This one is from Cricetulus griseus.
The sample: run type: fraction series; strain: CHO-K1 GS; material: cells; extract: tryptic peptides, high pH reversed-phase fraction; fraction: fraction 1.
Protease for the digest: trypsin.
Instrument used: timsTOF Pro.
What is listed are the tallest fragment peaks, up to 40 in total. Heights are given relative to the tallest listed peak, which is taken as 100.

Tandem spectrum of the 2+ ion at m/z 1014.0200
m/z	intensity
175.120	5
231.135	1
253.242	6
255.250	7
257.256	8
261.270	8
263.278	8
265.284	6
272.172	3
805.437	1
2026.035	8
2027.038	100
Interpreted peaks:
175.120  y1 +R
272.172  y2 +P
805.437  b5
2027.038  precursor
Candidates:
1. (tmtpro)-DGISQPVDVEQPADPR [low, 60%]
2. something else [low, 40%]
Measured neutral mass: 2026.025 Da